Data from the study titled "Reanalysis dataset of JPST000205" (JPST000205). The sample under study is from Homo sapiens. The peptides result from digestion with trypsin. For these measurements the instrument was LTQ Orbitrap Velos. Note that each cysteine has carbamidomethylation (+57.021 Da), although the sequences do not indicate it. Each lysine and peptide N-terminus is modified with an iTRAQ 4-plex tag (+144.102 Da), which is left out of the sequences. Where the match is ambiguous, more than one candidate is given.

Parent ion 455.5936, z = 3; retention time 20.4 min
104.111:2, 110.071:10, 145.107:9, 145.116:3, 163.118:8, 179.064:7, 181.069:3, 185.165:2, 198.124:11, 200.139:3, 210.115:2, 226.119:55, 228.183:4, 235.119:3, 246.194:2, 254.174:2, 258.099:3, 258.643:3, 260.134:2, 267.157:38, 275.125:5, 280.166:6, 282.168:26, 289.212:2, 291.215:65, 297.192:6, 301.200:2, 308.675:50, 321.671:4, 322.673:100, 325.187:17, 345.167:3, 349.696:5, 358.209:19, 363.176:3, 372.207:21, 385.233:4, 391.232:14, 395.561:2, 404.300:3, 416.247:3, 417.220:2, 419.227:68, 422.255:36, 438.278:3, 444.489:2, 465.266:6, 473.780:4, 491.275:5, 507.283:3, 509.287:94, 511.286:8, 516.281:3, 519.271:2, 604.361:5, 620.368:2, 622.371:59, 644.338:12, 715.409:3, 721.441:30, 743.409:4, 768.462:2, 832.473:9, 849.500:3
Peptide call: HHPQVLSMK
Estimated confidence: secure, 99%
Mods: only the fixed ones | Calculated monoisotopic mass: 1363.7638 Da | Cleavages seen: 8 of 8 | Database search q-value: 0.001 | Protein's organism: Homo sapiens
Peaks accounted for: 110.071 (imm(H)), 145.107 (whole tag), 198.124 (int PQ-CO), 210.115 (b2++), 226.119 (int PQ), 235.119 (int HP), 254.174 (a1), 258.643 (b3++), 282.168 (b1), 291.215 (y1), 322.673 (b4++), 325.187 (int PQV), 363.176 (int HPQ), 372.207 (b5++), 391.232 (a2), 416.247 (y6-H2O++), 419.227 (b2), 422.255 (y2), 438.278 (int PQVL), 465.266 (y7-NH3++), 473.780 (y7++), 491.275 (y3-H2O), 509.287 (y3), 516.281 (b3), 604.361 (y4-H2O), 622.371 (y4), 644.338 (b4), 715.409 (a5), 721.441 (y5), 743.409 (b5), 832.473 (y6-NH3), 849.500 (y6)